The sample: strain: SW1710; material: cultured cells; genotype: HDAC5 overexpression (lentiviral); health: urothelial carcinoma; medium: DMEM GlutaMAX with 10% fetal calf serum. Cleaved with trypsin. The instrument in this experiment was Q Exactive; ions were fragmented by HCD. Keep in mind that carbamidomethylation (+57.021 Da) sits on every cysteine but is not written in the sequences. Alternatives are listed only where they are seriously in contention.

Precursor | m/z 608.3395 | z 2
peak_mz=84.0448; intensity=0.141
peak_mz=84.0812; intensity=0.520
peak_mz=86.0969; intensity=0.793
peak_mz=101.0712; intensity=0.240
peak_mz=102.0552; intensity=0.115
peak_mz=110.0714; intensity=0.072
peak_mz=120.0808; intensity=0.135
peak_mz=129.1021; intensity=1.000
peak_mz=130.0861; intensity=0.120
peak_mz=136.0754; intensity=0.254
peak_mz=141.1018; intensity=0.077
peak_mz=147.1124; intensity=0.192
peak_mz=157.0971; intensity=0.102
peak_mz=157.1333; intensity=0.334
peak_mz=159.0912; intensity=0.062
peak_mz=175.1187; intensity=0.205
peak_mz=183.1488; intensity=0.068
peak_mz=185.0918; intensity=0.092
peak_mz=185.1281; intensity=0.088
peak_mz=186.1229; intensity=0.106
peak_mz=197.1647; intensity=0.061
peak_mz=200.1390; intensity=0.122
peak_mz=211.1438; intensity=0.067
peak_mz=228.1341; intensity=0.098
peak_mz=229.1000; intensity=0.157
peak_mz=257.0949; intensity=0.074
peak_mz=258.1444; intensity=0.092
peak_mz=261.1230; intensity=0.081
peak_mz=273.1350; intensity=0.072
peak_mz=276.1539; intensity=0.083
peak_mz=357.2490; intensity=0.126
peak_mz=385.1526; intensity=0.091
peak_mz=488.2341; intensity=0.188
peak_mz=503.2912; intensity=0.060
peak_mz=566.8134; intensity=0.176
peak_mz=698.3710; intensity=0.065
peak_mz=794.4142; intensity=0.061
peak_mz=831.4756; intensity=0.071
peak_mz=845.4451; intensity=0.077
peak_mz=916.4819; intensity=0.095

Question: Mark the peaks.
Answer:
* 147.1124 = y1 +K
* 276.1539 = y2 +E
* 488.2341 = y4 +PD
* 698.3710 = y6 +PL
* 845.4451 = y7 +F
* 129.1021 = y1-H2O
* 130.0861 = y1-NH3
* 258.1444 = y2-H2O
* 84.0448 = imm E-H2O
* 84.0812 = imm K-NH3
* 86.0969 = imm L/I
* 102.0552 = imm E
* 120.0808 = imm F

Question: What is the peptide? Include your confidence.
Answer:
  KIEFPLPDEK - 90%

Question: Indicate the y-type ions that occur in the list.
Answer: y1, y2, y4, y6 and y7.

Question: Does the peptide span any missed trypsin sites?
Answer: The peptide has 1, after K1.

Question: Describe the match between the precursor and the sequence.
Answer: theoretical_mz=608.3346; error=+8.0 ppm.

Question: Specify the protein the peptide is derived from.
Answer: 26S proteasome regulatory subunit 4 (PSMC1, P62191), residues 350 to 359.